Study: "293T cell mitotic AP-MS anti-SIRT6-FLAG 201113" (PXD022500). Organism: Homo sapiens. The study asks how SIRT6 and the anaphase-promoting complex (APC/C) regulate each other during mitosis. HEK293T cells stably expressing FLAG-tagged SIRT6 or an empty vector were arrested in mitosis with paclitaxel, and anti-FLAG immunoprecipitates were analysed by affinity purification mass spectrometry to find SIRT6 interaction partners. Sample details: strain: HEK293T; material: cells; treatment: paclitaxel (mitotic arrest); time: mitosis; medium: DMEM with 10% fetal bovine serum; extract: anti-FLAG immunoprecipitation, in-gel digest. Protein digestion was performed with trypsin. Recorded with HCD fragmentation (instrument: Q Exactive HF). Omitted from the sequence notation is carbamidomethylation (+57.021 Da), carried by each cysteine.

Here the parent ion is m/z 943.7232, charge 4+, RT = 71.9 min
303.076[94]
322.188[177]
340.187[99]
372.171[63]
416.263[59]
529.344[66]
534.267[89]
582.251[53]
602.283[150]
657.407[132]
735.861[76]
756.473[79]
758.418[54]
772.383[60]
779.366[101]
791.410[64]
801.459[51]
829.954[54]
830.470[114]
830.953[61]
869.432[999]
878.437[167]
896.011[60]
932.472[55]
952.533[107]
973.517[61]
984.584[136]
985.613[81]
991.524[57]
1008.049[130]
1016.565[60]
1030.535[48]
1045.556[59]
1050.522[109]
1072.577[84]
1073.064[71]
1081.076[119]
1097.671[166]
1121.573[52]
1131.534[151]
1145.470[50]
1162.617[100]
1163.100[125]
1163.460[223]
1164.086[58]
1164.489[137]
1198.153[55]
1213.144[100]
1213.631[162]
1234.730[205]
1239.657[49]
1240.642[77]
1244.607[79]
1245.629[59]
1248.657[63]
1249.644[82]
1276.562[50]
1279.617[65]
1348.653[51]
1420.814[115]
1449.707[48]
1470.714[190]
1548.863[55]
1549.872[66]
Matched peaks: 416.263 is y(3); 529.344 is y(4); 582.251 is b(10)++; 657.407 is y(5); 756.473 is y(6); 829.954 is y(13)-H2O++; 952.533 is y(15)++; 984.584 is y(8); 1008.049 is y(16)-NH3++; 1016.565 is y(16)++; 1072.577 is y(17)-NH3++; 1081.076 is y(17)++; 1097.671 is y(9); 1145.470 is b(10)-H2O; 1162.617 is y(18)++; 1213.144 is y(19)++; 1234.730 is y(10); 1239.657 is y(20)-H2O++; 1248.657 is y(20)++; 1276.562 is b(11); 1420.814 is y(11); 1548.863 is y(12); 1549.872 is y(12) isotope
Sequence: EKLSTCEAEDIATYEQNLQQWHLDLVQLIQR
Confidence in the match: confident, 99%
Modifications: only the fixed ones; Monoisotopic mass: 3770.8574 Da; Mass error: +1.7 ppm; Explained intensity: 31%; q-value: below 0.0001; Species: Homo sapiens; Order taken from the database: E1-D10, N17-Q19, D24-L25, I29-R31